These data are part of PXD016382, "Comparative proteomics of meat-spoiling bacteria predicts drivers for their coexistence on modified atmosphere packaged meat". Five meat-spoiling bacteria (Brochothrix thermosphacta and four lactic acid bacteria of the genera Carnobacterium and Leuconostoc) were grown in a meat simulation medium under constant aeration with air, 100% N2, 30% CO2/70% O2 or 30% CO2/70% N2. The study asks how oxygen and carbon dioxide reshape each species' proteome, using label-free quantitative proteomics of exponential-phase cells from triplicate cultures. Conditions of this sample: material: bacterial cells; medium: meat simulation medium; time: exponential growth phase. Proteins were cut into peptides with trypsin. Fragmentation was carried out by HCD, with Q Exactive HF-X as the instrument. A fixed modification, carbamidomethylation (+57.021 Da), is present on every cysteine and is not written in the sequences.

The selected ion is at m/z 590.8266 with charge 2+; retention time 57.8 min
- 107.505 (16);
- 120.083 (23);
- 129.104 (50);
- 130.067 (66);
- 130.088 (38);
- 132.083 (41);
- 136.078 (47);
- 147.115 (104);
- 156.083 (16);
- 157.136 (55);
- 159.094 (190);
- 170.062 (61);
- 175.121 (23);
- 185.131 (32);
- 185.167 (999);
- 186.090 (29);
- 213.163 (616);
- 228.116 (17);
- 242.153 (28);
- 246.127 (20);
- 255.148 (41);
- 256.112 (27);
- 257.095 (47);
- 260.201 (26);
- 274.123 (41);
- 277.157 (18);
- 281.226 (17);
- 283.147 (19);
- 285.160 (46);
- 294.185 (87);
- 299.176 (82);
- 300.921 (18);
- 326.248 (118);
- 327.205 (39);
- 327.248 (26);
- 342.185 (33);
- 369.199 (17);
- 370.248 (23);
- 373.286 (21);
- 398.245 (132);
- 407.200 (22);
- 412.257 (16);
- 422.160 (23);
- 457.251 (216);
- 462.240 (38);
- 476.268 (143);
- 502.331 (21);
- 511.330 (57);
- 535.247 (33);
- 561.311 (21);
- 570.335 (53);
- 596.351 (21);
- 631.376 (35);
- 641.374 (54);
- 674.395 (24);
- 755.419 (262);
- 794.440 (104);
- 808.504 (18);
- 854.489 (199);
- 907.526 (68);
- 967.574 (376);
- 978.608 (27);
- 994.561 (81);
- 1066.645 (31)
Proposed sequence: WSIYEELIK
Probability correct: 99%
Mods: none
Chemical formula: C57H85N11O16
Matched intensity: 17%
Cleavages seen: 8 of 8
Residues whose order the peaks leave open: none
Assignments: y1-H2O 129.104 | y1-NH3 130.088 | Y immonium 136.078 | y1 147.115 | W immonium 159.094 | a2 246.127 | b2-H2O 256.112 | y2 260.201 | b2 274.123 | b3-H2O 369.199 | y3 373.286 | y4 502.331 | y5 631.376 | y6 794.440 | y7 907.526 | y8 994.561